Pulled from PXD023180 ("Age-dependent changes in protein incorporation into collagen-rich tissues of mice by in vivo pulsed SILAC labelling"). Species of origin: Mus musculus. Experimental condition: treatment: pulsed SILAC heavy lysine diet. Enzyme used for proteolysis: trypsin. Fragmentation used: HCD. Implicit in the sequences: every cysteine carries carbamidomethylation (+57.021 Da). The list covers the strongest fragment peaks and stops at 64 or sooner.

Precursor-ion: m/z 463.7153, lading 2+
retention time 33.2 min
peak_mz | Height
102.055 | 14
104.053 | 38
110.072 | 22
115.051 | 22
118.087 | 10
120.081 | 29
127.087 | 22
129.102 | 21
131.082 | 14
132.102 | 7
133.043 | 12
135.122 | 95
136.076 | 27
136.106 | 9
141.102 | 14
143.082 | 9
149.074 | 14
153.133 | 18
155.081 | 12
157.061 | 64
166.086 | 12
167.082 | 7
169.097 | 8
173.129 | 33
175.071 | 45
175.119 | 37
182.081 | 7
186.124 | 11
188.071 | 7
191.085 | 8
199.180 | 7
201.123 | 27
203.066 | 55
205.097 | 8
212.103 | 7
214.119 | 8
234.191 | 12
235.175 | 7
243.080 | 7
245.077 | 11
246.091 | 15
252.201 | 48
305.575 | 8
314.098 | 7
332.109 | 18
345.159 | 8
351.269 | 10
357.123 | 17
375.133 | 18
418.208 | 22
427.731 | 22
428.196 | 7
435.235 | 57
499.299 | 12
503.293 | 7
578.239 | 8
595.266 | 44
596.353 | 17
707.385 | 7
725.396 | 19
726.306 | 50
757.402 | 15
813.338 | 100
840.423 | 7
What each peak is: Imm-M at 104.053, Imm-C(cam) at 133.043, Imm-Y at 136.076, a_2 at 173.129, y_1 at 175.119, b_2 at 201.123, y_3-NH3 at 418.208, y_3 at 435.235, y_4-NH3 at 578.239, y_4 at 595.266, y_5 at 726.306, y_6 at 813.338
Putative peptide: ISMCPYR - confident, 99%
Modified residues: only the fixed ones
Formula: C39H63N11O11S2
Error: +1.1 ppm
Intensity explained: 34%
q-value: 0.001
Species: Mus musculus